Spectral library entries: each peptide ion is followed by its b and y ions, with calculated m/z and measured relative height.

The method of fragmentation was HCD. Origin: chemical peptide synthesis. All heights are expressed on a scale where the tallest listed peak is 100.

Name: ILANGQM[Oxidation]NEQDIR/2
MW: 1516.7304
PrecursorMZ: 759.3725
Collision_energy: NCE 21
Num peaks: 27
175.119 22 y1
227.175 25 b2
288.203 32 y2
298.213 11 b3
403.230 12 y3
412.255 11 b4
469.277 4 b5
525.238 2 y8 2+
531.289 12 y4
553.748 5 y9 2+
597.336 5 b6
610.770 43 y10 2+
646.288 100 y11 2+
660.331 7 y5
702.830 23 y12 2+
744.371 5 b7
774.374 14 y6
858.414 3 b8
921.409 16 y7
987.456 5 b9
1049.468 8 y8
1106.490 22 y9
1115.515 4 b10
1220.532 15 y10
1230.542 14 b11
1291.570 19 y11
1343.626 7 b12

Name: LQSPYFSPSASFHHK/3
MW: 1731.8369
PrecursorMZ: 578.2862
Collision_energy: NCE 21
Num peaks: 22
147.113 1 y1
242.150 39 b2
284.172 1 y2
329.182 14 b3
421.231 1 y3
455.730 4 y8 2+
499.246 2 y9 2+
568.299 1 y4
589.298 1 b5
654.312 3 y11 2+
655.331 2 y5
702.838 40 y12 2+
726.368 1 y6
736.366 1 b6
746.354 100 y13 2+
793.873 1 b14 2+
810.384 3 y14 2+
813.400 1 y7
823.398 1 b7
910.453 4 y8
997.485 2 y9
1144.553 1 y10

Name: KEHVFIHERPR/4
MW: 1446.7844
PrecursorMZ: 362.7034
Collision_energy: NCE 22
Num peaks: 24
175.119 2 y1
198.106 2 b3 2+
214.640 2 y3 2+
232.130 2 y5 3+
247.640 2 b4 2+
258.145 1 b2
269.824 2 y6 3+
272.172 2 y2
279.161 2 y4 2+
318.847 7 y7 3+
321.174 2 b5 2+
347.691 27 y5 2+
351.870 23 y8 3+
395.204 21 b3
397.556 13 y9 3+
404.233 57 y6 2+
428.273 2 y3
440.570 17 y10 3+
446.245 2 b7 2+
477.767 100 y7 2+
494.272 3 b4
527.301 20 y8 2+
557.315 1 y4
694.374 1 y5

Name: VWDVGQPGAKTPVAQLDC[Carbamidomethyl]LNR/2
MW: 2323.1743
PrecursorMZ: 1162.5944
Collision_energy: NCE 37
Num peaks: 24
175.119 21 y1
286.155 33 b2
401.182 98 b3
402.246 6 y3
500.250 8 b4
557.272 9 b5
562.277 81 y4
593.306 6 y10 2+
677.304 11 y5
685.330 8 b6
790.388 10 y6
820.433 6 y15 2+
912.973 4 y17 2+
918.446 14 y7
962.507 5 y18 2+
989.483 18 y8
1088.552 5 y9
1185.604 100 y10
1286.652 33 y11
1414.747 19 y12
1485.784 6 y13
1542.806 10 y14
1639.858 69 y15
1824.938 8 y17

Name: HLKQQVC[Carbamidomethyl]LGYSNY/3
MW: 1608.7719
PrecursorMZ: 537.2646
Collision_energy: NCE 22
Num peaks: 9
182.081 48 y1
251.150 8 b2
296.124 15 y2
504.276 15 b8 2+
532.787 61 b9 2+
614.319 100 b10 2+
657.835 28 b11 2+
714.856 82 b12 2+
1064.567 3 b9

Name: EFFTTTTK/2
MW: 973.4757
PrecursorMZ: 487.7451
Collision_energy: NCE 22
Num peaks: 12
147.113 6 y1
248.160 8 y2
276.155 1 y5 2+
277.118 14 b2
349.208 21 y3
349.690 50 y6 2+
423.224 4 y7 2+
424.187 1 b3
450.256 64 y4
551.304 100 y5
698.372 81 y6
845.440 3 y7

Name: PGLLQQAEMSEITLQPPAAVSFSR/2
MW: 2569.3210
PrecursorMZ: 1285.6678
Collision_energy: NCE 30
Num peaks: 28
155.081 4 b2
175.119 2 y1
262.151 1 y2
268.166 11 b3
381.250 6 b4
496.251 8 y4
509.308 8 b5
595.320 4 y5
637.367 9 b6
666.357 2 y6
708.404 6 b7
834.447 8 y8
837.446 9 b8
931.500 100 y9
968.487 8 b9
1055.519 2 b10
1059.558 15 y10
1172.642 6 y11
1184.562 7 b11
1273.690 13 y12
1297.646 5 b12
1386.774 6 y13
1398.693 3 b13
1515.817 2 y14
1602.849 7 y15
1639.836 2 b15
1733.889 2 y16
1933.969 1 y18

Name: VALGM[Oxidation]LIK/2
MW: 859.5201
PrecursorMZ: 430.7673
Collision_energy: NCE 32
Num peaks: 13
147.113 20 y1
171.113 89 b2
260.197 19 y2
284.197 3 b3
345.715 9 y6 2+
373.281 15 y3
381.233 1 y7 2+
488.254 2 b5
520.316 7 y4
577.338 76 y5
601.338 1 b6
690.422 100 y6
761.459 76 y7

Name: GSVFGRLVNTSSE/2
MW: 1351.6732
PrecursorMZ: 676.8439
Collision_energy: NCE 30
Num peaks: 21
145.061 3 b2
148.060 67 y1
235.092 100 y2
244.129 11 b3
322.124 18 y3
391.198 3 b4
423.172 13 y4
465.761 6 b9 2+
516.285 10 b10 2+
537.215 8 y5
603.317 4 b12 2+
604.320 15 b6
717.404 13 b7
816.473 70 b8
905.469 4 y8
930.516 45 b9
962.490 39 y9
1031.563 37 b10
1109.559 40 y10
1118.595 42 b11
1205.627 9 b12

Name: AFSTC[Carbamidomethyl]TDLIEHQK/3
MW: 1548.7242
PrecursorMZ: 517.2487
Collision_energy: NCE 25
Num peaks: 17
147.113 1 y1
219.113 13 b2
275.171 3 y2
306.145 2 b3
327.682 1 y5 2+
384.224 2 y6 2+
412.230 4 y3
541.273 7 y4
572.277 16 y9 2+
622.801 13 y10 2+
654.357 4 y5
666.317 100 y11 2+
739.851 11 y12 2+
767.441 3 y6
882.468 3 y7
983.516 4 y8
1143.546 4 y9

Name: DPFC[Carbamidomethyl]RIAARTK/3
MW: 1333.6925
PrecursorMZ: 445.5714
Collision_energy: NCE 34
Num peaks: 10
147.113 23 y1
213.087 6 b2
248.160 2 y2
408.264 7 y7 2+
475.299 8 y4
488.279 50 y8 2+
546.336 9 y5
561.814 100 y9 2+
610.340 15 y10 2+
659.420 4 y6

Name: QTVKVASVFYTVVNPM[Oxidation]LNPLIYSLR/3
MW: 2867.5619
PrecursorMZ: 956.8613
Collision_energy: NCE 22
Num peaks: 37
175.119 3 y1
288.203 3 y2
375.235 16 y3
480.779 4 b9 2+
538.298 29 y4
556.345 2 b5
562.311 10 b10 2+
612.835 39 b11 2+
627.382 3 b6
651.382 4 y5
662.369 23 b12 2+
666.871 100 y11 2+
711.903 28 b13 2+
723.892 35 y12 2+
768.925 15 b14 2+
773.427 9 y13 2+
813.483 8 b8
822.961 3 y14 2+
861.519 26 y7
873.485 2 y15 2+
947.511 5 b17 2+
960.551 8 b9
975.562 19 y8
1004.532 8 b18 2+
1088.646 8 y9
1123.615 6 b10
1166.143 4 b21 2+
1206.653 3 y21 2+
1224.662 7 b11
1235.682 4 y10
1247.674 2 b22 2+
1323.731 10 b12
1332.734 68 y11
1422.799 15 b13
1446.777 33 y12
1536.842 16 b14
1545.846 15 y13